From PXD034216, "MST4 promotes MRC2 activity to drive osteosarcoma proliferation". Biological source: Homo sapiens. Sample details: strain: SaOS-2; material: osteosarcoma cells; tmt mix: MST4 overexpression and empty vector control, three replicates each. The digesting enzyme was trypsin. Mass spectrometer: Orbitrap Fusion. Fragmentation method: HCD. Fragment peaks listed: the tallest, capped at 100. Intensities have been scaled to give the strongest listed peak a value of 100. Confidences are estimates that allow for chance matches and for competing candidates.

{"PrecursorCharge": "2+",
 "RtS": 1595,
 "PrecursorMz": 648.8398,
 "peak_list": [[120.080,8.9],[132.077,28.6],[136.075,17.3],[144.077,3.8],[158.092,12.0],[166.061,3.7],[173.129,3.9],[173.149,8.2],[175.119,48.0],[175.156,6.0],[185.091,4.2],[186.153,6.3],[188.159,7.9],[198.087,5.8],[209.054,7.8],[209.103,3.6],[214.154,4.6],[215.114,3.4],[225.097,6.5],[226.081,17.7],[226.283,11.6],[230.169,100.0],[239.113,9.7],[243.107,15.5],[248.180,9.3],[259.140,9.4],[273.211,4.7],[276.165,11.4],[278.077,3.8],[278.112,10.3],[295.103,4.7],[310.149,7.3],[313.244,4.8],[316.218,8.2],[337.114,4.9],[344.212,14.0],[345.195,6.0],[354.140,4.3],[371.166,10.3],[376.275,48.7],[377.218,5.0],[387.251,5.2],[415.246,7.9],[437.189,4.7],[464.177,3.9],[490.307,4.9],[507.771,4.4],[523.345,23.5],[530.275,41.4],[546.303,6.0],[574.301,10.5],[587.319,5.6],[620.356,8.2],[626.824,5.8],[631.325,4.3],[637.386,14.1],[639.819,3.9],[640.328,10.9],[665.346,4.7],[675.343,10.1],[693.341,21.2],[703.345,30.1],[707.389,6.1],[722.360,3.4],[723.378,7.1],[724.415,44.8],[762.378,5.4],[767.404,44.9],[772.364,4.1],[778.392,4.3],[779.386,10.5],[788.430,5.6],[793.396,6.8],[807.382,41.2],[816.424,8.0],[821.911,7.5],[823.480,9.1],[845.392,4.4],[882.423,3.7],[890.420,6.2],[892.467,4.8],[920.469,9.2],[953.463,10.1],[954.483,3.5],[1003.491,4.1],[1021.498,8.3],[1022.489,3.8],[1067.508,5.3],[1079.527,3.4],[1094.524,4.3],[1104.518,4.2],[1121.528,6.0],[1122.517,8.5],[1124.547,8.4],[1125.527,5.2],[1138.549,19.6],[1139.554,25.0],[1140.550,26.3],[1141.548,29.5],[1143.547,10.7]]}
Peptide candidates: {"[+229.1629]-NADYNITTR": 0.99}
Modified residues: a TMT 6/10/11-plex tag on the N-terminus | Share of listed intensity explained: 41% | Bonds covered: 8 of 8 | Protein match: Sacsin (SACS, Q9NZJ4) | Protein positions: 3040-3048 | Neutral mass: 1295.665 Da | Order not shown by the fragments: none
Assigned peaks: imm. Y at 136.075, y1-NH3 at 158.092, y1 at 175.119, whole tag at 230.169, y2-NH3 at 259.140, y2 at 276.165, a1 at 316.218, b1 at 344.212, y3 at 377.218, a2 at 387.251, b2 at 415.246, ADYN internal at 464.177, y4 at 490.307, b3 at 530.275, y5-NH3 at 587.319, parent-NH3++ at 640.328, a4 at 665.346, b4-H2O at 675.343, b4 at 693.341, y6 at 767.404, a5 at 779.386, b5 at 807.382, y7 at 882.423, a6 at 892.467, b6 at 920.469, y8 at 953.463, b7-H2O at 1003.491, b7 at 1021.498